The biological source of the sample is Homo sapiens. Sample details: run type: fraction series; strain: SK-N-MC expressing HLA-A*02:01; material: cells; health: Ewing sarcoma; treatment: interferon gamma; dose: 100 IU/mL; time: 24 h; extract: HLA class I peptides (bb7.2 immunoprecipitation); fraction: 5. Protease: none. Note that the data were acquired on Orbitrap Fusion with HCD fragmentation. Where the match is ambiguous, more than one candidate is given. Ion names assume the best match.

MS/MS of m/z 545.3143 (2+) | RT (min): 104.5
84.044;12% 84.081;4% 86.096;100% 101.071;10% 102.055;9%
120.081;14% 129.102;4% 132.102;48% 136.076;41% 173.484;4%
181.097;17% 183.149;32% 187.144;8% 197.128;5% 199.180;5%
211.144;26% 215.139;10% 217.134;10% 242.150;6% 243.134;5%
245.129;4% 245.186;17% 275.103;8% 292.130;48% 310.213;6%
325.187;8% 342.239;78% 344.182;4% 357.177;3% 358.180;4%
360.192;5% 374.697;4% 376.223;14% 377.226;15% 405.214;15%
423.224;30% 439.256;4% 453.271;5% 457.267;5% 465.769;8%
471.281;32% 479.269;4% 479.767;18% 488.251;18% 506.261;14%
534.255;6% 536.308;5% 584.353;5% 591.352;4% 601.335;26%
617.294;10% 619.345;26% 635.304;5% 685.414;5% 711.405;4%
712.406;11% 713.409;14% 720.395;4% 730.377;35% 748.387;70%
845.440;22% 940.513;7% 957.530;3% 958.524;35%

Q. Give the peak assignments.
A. 84.044 -> imm E-H2O | 86.096 -> imm L/I | 101.071 -> imm Q | 102.055 -> imm E | 132.102 -> y1 | 136.076 -> imm Y | 183.149 -> int. PL-CO | 187.144 -> int. LT-CO | 197.128 -> int. LT-H2O | 211.144 -> int. PL | 215.139 -> int. LT | 242.150 -> int. QL | 243.134 -> int. IE | 245.186 -> y2 | 275.103 -> b2-NH3 | 292.130 -> b2 | 342.239 -> y3 | 344.182 -> int. TIE | 405.214 -> b3 | 453.271 -> y4-H2O | 457.267 -> int. LTIE | 471.281 -> y4 | 488.251 -> b4-H2O | 506.261 -> b4 | 536.308 -> parent-H2O²⁺ | 591.352 -> a5 | 601.335 -> b5-H2O | 619.345 -> b5 | 685.414 -> y6 | 720.395 -> a6 | 730.377 -> b6-H2O | 748.387 -> b6 | 845.440 -> b7 | 940.513 -> b8-H2O | 958.524 -> b8

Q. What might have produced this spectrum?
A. YQLTIEPLL
Posterior probability: 99%

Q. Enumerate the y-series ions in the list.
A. y1, y2, y3, y4 and y6.

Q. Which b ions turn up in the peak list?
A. b2, b3, b4, b5, b6, b7 and b8.

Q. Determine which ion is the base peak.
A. m/z 86.096 is assigned as imm L/I, that is, the immonium ion of leucine or isoleucine.

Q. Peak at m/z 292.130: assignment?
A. The peak at m/z 292.130 comes from b2, that is, the first 2 residues (YQ), charge 1+.